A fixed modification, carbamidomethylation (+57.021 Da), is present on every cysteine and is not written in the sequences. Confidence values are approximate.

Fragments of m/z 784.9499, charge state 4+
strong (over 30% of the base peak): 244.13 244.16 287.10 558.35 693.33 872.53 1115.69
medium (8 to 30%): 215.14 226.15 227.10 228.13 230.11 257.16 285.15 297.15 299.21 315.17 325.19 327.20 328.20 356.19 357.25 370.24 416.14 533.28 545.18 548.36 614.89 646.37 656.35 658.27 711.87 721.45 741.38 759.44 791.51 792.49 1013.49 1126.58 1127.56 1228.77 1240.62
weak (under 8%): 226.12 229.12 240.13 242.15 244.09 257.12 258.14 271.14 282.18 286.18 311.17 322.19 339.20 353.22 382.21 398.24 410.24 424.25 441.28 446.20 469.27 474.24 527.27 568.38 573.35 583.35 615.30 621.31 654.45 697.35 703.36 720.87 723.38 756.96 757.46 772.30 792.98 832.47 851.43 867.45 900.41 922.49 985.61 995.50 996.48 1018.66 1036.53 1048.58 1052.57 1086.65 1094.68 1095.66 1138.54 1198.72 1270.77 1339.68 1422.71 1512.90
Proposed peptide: NDEELNKLLGNVTIAAGGVLPNIHAILLPK
Certainty: fairly confident
Modified residues: none | Theoretical neutral mass: 3135.7656 Da | Bond coverage: 14 of 29 | Stretches of unproven order: N1-G10, G17-V19, N22-I23, A25-L27, P29-K30
Assigned peaks:
- y2-H2O, 226.15
- y2, 244.16
- int(AAGG), 257.12
- int(GNV), 271.14
- int(LGN), 285.15
- int(TIA), 286.18
- int(NVT-H2O), 297.15
- int(NVT), 315.17
- int(IHA), 322.19
- int(LPN), 325.19
- int(GGVL), 327.20
- y3, 357.25
- int(LLGN), 398.24
- int(VLPN), 424.25
- int(PNIHA), 533.28
- y10²⁺, 558.35
- y11²⁺, 614.89
- int(PNIHAI), 646.37
- y6, 654.45
- b13-H2O²⁺, 711.87
- b13²⁺, 720.87
- y14²⁺, 721.45
- y15²⁺, 756.96
- y15²⁺ 13C, 757.46
- y7, 791.51
- y16²⁺, 792.49
- y9, 1018.66
- y10, 1115.69
- b10, 1126.58
- y11, 1228.77
- b11, 1240.62
- b12, 1339.68
- b13-H2O, 1422.71
- y15, 1512.90

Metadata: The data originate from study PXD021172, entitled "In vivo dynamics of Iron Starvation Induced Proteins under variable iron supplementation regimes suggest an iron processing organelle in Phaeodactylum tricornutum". The sample material stems from Phaeodactylum tricornutum. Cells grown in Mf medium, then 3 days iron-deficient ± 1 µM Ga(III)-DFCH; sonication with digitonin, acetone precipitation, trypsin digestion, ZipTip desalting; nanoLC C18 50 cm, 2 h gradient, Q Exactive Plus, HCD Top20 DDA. Sample conditions: material: cells. Digestion protease: trypsin. The measurements were made on Q Exactive Plus.